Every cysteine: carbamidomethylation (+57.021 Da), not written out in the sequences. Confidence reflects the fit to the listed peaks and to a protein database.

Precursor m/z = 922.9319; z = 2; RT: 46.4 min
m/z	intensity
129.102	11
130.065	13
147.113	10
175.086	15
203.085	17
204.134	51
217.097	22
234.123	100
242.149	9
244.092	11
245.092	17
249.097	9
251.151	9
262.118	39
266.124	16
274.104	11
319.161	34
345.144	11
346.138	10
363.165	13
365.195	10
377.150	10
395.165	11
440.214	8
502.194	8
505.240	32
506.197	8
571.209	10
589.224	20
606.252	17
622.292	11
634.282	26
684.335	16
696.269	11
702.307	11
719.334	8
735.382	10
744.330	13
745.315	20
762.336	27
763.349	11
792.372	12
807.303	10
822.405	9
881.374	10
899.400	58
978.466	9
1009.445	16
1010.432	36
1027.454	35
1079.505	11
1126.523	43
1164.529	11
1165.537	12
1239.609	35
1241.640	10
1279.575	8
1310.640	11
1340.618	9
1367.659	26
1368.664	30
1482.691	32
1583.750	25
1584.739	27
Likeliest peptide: NFTDGALVQHQEWDGK (99%)
Modified residues: none; Calculated monoisotopic mass: 1843.8489 Da; Mass error: +0.2 ppm; Share of listed intensity explained: 77%; Cleavages seen: 14 of 15; Observed mass: 1843.849 Da; Specificity: one end was not made by the enzyme; Residues whose order the peaks leave open: N1-F2
What each peak is:
129.102	11	y1-H2O
130.065	13	?
147.113	10	y1
175.086	15	?
203.085	17	?
204.134	51	y2
217.097	22	?
234.123	100	a2
242.149	9	int(GAL)
244.092	11	int(DGA)
245.092	17	b2-NH3
249.097	9	?
251.151	9	?
262.118	39	b2
266.124	16	int(QH)
274.104	11	int(TDG)
319.161	34	y3
345.144	11	?
346.138	10	b3-NH3
363.165	13	b3
365.195	10	int(VQH)
377.150	10	?
395.165	11	int(HQE)
440.214	8	?
502.194	8	?
505.240	32	y4
506.197	8	?
571.209	10	?
589.224	20	b6-NH3
606.252	17	b6
622.292	11	?
634.282	26	y5
684.335	16	y12^2
696.269	11	?
702.307	11	b7-NH3
719.334	8	b7
735.382	10	?
744.330	13	y6-H2O
745.315	20	y6-NH3
762.336	27	y6
763.349	11	?
792.372	12	y14^2
807.303	10	?
822.405	9	?
881.374	10	?
899.400	58	y7
978.466	9	?
1009.445	16	y8-H2O
1010.432	36	y8-NH3
1027.454	35	y8
1079.505	11	?
1126.523	43	y9
1164.529	11	?
1165.537	12	?
1239.609	35	y10
1241.640	10	?
1279.575	8	?
1310.640	11	y11
1340.618	9	b12
1367.659	26	y12
1368.664	30	y12 M+1
1482.691	32	y13
1583.750	25	y14
1584.739	27	y14 M+1

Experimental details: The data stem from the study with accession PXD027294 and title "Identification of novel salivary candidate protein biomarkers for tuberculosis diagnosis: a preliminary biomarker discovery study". Species: Homo sapiens. The peptides come from proteins digested with trypsin. Precursors were fragmented using HCD; instrument: Q Exactive.